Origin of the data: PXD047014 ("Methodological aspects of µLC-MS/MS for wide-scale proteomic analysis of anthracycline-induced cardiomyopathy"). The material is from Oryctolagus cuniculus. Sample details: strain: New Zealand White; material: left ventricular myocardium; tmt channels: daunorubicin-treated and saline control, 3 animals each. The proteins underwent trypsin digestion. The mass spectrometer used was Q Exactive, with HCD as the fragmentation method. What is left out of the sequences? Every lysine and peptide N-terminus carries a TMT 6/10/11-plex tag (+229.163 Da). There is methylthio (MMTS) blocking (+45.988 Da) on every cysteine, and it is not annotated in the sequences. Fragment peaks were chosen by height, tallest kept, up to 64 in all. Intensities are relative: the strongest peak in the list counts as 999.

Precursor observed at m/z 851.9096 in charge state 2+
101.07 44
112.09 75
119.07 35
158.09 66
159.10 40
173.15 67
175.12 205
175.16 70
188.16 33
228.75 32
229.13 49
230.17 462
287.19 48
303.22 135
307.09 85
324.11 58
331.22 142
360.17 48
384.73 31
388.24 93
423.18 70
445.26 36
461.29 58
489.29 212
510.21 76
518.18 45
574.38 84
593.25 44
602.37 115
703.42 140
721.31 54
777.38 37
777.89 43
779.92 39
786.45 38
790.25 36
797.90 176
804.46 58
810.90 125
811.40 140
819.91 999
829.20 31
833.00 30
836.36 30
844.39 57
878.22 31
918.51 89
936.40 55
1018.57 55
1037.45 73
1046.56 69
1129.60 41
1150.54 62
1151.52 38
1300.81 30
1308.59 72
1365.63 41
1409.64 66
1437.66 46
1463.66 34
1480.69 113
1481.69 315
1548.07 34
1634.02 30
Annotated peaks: 175.12 [y1], 324.11 [y2], 423.18 [y3], 510.21 [y4], 331.22 [b1], 388.24 [b2], 489.29 [b3], 602.37 [b4], 703.42 [b5], 804.46 [b6], 918.51 [b7], 1046.56 [b8], 158.09 [y1-NH3], 307.09 [y2-NH3], 593.25 [y5-CH4SO], 721.31 [y6-CH4SO], 936.40 [y8-CH4SO], 1037.45 [y9-CH4SO], 1150.54 [y10-CH4SO], 786.45 [b6-H2O], 1129.60 [b9-CH4SO], 303.22 [a1], 461.29 [a3], 574.38 [a4], 1018.57 [a8], 819.91 [precursor-CH4SO^2+], 101.07 [imm. Q], 112.09 [imm. R-NH3], 230.17 [tag ion]
Proposed peptide: TGTLTTNQM[+15.9949]SVCR
P(correct): 99%
Modifications: oxidation on M9
Chemical formula: C64[13C]4H120N19[15N]O24S3
Calculated mass: 1701.8051 Da
Mass error: -0.3 ppm
Matched intensity: 64%
Cleavages seen: 12 of 12
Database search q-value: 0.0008
Order taken from the database: none